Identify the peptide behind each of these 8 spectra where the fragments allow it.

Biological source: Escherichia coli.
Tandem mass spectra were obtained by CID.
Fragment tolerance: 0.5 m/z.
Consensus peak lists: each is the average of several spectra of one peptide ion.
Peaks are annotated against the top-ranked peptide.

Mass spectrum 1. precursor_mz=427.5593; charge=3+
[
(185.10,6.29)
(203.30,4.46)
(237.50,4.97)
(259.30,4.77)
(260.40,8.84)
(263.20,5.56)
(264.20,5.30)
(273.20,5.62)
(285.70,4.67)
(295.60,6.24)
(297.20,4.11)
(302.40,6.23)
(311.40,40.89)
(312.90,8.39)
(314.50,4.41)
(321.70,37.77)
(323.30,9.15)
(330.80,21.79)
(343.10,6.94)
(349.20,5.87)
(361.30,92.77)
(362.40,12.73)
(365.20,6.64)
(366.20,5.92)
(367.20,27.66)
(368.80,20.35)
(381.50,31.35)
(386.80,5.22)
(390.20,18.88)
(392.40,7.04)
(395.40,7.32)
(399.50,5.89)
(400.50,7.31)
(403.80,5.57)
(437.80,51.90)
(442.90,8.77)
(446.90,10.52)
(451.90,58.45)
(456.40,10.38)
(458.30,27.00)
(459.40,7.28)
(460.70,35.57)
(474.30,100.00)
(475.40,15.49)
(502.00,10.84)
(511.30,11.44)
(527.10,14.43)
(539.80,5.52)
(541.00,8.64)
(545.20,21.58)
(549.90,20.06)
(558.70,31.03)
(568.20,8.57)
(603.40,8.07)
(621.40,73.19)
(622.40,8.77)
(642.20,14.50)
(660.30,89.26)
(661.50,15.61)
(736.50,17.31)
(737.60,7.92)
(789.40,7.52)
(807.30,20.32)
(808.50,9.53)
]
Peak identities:
- y3, 361.30
- y4, 474.30
- y5, 621.40
- y5²⁺, 311.40
- y6, 736.50
- y6²⁺, 368.80
- b3, 458.30
- b4, 545.20
- b4²⁺, 273.20
- b5, 660.30
- b5²⁺, 330.80
- b6, 807.30
- b7²⁺, 460.70
- b8²⁺, 511.30
- y5-H2O, 603.40
- b5-H2O²⁺, 321.70
- b7-H2O²⁺, 451.90
- y3+i, 362.40
- b3+i, 459.40
- y4+i, 475.40
- y5+i, 622.40
- y6+i, 737.60
Hits:
#1 RWDSDFLTLK | 99%

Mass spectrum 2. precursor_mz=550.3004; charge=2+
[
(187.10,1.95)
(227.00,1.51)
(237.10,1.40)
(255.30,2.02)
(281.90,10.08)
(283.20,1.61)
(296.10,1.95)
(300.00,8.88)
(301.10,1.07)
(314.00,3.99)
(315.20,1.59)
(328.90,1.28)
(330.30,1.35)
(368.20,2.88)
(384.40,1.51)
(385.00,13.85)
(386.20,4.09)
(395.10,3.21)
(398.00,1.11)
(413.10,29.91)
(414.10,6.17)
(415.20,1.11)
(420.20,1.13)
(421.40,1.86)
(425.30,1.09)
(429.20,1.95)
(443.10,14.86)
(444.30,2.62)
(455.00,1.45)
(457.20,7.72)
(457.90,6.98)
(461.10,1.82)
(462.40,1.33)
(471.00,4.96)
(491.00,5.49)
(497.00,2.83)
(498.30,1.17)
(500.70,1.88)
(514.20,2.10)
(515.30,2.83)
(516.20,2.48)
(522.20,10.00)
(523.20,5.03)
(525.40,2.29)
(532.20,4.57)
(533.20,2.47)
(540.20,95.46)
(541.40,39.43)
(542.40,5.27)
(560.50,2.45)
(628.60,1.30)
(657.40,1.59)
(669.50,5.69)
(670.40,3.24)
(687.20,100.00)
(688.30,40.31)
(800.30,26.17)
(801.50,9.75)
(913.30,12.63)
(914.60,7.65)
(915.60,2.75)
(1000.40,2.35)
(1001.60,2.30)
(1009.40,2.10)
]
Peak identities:
- y3, 443.10
- y4, 540.20
- y5, 687.20
- y6, 800.30
- y7, 913.30
- y7²⁺, 457.20
- y8, 1000.40
- b3, 300.00
- b4, 413.10
- y4-H2O, 522.20
- b3-H2O, 281.90
- b4-H2O, 395.10
- a5, 532.20
- b4+i, 414.10
- y3+i, 444.30
- y5+i, 688.30
Hits:
#1 VSLLFPWHT | 99%

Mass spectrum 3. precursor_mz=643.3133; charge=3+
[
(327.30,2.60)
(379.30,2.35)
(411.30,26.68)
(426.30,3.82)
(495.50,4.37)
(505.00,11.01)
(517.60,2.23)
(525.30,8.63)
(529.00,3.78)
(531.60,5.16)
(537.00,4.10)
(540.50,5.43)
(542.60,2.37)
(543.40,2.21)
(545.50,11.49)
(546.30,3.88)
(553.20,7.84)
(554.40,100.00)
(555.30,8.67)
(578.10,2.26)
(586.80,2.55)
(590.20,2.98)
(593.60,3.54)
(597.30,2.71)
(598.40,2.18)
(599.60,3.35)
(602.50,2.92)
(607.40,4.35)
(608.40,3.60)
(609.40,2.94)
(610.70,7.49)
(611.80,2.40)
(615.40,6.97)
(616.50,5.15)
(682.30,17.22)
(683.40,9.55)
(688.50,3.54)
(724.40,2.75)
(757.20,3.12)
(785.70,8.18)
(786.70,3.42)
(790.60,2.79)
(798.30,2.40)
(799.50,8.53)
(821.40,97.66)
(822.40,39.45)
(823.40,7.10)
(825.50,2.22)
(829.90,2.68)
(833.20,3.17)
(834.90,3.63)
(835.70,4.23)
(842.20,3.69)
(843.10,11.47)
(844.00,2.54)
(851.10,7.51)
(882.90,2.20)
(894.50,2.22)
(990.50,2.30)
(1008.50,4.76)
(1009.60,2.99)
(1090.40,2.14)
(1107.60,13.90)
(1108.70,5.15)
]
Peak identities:
- y6, 724.40
- y7, 821.40
- y7²⁺, 411.30
- b5, 553.20
- b6, 682.30
- b8, 894.50
- b9, 1008.50
- b9²⁺, 505.00
- b10, 1107.60
- b10²⁺, 554.40
- b14²⁺, 799.50
- b10-H2O²⁺, 545.50
- a5, 525.30
- y14-H2O²⁺ or y14-NH3²⁺, 785.70
- y15²⁺ or b15²⁺, 843.10
- b6+i, 683.40
- y7+i, 822.40
- b9+i, 1009.60
- b10+i, 1108.70
Hits:
#1 SRPIVEPDNVPMDM[+15.9949]SPK | 70%
#2 SRPIVEPDNVPM[+15.9949]DMSPK | 30%
Same sequence; the site is what is uncertain.

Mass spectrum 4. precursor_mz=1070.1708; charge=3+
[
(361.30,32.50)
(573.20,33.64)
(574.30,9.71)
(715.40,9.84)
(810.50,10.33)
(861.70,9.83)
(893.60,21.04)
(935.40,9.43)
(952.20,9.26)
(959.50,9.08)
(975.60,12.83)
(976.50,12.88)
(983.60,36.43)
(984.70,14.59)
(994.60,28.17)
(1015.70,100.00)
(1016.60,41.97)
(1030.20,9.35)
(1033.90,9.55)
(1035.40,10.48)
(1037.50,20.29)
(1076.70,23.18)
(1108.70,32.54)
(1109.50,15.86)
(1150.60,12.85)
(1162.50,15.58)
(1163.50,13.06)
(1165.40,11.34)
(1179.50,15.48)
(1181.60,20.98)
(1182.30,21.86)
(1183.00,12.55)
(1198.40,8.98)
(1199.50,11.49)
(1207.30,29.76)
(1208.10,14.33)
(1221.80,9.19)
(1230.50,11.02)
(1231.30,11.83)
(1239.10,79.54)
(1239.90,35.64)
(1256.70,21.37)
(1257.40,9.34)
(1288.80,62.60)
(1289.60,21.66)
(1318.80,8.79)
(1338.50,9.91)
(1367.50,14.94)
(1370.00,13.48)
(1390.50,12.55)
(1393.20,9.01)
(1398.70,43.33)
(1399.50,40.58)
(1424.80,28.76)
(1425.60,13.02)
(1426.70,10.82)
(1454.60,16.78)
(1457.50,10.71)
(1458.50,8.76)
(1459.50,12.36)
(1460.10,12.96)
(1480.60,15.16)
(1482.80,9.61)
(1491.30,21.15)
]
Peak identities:
- y2, 361.30
- y4, 573.20
- y14²⁺, 893.60
- y16²⁺, 1015.70
- y18²⁺, 1108.70
- y19²⁺, 1182.30
- y20²⁺, 1239.10
- y21²⁺, 1288.80
- y22²⁺, 1370.00
- y23²⁺, 1398.70
- y25²⁺, 1491.30
- y25³⁺, 994.60
- b11, 1179.50
- b23²⁺, 1318.80
- b24²⁺, 1367.50
- b25²⁺, 1424.80
- b9-NH3, 976.50
- b11-NH3, 1162.50
- y24³⁺ or b9-H2O, 975.60
- y4+i, 574.30
- b11-NH3+i, 1163.50
Hits:
#1 NLGQGYVNFGEPM[+15.9949]PLM[+15.9949]TYLNQHVPDWR | 90%

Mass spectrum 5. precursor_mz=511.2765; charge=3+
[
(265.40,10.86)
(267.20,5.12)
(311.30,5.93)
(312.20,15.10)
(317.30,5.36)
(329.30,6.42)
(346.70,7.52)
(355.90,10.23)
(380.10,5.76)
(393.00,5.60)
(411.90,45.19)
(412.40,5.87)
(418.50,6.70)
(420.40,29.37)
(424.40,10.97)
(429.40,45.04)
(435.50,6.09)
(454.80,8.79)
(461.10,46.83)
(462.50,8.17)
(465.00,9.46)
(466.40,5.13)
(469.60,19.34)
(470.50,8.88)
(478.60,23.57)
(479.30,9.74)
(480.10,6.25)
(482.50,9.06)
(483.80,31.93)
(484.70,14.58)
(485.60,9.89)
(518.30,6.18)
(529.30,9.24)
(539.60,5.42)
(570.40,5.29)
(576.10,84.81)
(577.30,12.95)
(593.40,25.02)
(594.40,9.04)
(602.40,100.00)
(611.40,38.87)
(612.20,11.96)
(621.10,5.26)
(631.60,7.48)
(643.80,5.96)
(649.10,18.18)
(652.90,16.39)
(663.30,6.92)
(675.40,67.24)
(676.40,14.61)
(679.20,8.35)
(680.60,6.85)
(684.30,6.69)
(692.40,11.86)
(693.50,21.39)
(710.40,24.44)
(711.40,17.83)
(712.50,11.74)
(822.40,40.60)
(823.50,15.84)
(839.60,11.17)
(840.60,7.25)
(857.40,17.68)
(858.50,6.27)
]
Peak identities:
- y3, 317.30
- y7, 675.40
- y8, 822.40
- y8²⁺, 411.90
- y9²⁺, 461.10
- y12²⁺, 602.40
- y13²⁺, 652.90
- b6, 611.40
- b7, 710.40
- b7²⁺, 355.90
- b8, 857.40
- b8²⁺, 429.40
- b7-H2O, 692.40
- b7-H2O²⁺, 346.70
- b8-H2O²⁺, 420.40
- b14-H2O²⁺, 684.30
- b14²⁺ or y14-H2O²⁺, 693.50
- y7+i, 676.40
- y8+i, 823.50
- b8+i, 858.50
Hits:
#1 QVTPGQVM[+15.9949]VASTVAK | 99%

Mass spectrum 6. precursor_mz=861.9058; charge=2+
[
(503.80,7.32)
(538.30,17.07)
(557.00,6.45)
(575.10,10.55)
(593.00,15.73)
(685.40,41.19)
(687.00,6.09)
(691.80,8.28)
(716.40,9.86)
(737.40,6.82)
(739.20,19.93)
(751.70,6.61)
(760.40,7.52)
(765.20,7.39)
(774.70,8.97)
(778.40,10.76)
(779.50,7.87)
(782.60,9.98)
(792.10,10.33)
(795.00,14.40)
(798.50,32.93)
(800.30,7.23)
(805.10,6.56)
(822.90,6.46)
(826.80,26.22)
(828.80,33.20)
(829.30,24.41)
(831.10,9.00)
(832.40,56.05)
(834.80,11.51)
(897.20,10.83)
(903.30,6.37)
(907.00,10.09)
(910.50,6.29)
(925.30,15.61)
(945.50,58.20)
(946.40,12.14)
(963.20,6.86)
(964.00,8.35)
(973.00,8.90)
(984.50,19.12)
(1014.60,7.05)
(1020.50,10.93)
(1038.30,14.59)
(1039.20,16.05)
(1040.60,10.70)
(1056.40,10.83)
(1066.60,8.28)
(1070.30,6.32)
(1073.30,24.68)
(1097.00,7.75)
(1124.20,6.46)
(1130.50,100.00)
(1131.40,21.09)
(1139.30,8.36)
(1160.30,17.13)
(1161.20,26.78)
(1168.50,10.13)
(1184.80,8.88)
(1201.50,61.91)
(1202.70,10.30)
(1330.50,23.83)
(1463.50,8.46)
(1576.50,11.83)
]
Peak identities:
- y4, 538.30
- y5, 685.40
- y6, 798.50
- y7, 945.50
- y8, 1073.30
- y9, 1130.50
- y10, 1201.50
- y11, 1330.50
- y12²⁺, 739.20
- y13²⁺, 774.70
- b6, 593.00
- b8, 778.40
- b9, 925.30
- b10, 1038.30
- b13, 1463.50
- b14, 1576.50
- y8-NH3, 1056.40
- b6-H2O, 575.10
- b8-H2O, 760.40
- b10-H2O, 1020.50
- b11-NH3, 1168.50
- y7+i, 946.40
- y9+i, 1131.40
- y10+i, 1202.70
Hits:
#1 SSAFEAGQFIM[+15.9949]DYLK | 99%

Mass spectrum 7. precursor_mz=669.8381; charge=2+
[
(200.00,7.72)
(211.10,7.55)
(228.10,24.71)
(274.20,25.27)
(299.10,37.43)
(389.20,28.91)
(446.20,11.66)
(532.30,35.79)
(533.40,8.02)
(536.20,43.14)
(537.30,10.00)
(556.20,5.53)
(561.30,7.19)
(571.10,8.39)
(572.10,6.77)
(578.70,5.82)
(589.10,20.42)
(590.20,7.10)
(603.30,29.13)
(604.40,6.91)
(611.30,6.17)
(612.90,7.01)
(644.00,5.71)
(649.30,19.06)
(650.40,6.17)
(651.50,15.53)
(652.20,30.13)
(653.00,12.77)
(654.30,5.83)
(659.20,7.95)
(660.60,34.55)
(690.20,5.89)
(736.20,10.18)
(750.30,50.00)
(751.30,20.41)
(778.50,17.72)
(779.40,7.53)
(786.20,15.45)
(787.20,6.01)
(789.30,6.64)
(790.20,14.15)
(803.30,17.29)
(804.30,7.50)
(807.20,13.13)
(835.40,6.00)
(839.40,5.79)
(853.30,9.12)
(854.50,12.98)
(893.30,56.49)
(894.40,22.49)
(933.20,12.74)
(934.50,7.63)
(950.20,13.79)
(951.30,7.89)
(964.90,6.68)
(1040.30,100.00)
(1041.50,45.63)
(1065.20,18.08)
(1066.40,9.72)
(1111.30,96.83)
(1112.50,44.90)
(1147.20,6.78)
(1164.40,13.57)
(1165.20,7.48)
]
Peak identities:
- y2, 274.20
- y3, 389.20
- y4, 536.20
- y5, 649.30
- y6, 778.50
- y7, 893.30
- y8, 1040.30
- y9, 1111.30
- y9²⁺, 556.20
- y10²⁺, 612.90
- b2, 228.10
- b3, 299.10
- b4, 446.20
- b5, 561.30
- b6, 690.20
- b7, 803.30
- b8, 950.20
- b9, 1065.20
- b10, 1164.40
- b2-NH3, 211.10
- b7-NH3, 786.20
- a2, 200.00
- precursor-H2O²⁺, 660.60
- y4+i, 537.30
- y5+i, 650.40
- y6+i, 779.40
- b7-NH3+i, 787.20
- b7+i, 804.30
- y7+i, 894.40
- b8+i, 951.30
- y8+i, 1041.50
- y9+i, 1112.50
Hits:
#1 NLAFDELFDVR | 99%

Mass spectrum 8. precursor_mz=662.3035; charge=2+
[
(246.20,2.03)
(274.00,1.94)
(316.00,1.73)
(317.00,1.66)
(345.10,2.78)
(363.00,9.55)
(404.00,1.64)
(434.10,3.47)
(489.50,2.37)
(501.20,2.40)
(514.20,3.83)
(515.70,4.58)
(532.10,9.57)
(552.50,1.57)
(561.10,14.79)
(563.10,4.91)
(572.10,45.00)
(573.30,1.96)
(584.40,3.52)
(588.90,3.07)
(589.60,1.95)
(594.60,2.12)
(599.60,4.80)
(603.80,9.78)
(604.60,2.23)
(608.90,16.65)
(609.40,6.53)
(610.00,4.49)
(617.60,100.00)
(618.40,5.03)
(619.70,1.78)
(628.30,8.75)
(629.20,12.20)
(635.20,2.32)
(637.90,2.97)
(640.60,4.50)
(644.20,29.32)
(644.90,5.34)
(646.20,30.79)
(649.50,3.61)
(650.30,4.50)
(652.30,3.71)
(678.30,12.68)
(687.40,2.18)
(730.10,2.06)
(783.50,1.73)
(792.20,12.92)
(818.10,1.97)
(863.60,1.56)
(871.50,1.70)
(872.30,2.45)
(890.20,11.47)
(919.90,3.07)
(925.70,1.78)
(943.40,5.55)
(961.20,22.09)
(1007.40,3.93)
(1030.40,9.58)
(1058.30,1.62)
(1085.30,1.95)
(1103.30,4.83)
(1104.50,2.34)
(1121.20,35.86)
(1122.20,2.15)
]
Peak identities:
- y3, 363.00
- y4, 434.10
- y6, 678.30
- y7, 792.20
- y10, 1007.40
- b7, 532.10
- b8, 646.20
- b10, 890.20
- b11, 961.20
- b12, 1121.20
- y3-H2O, 345.10
- y5-H2O, 563.10
- b7-H2O, 514.20
- b8-H2O, 628.30
- b8-NH3, 629.20
- b10-H2O, 872.30
- b11-H2O, 943.40
- b12-H2O, 1103.30
- b12-H2O+i, 1104.50
- b12+i, 1122.20
Hits:
#1 TAGSSGANPFAC[+57.0215]IA | 99%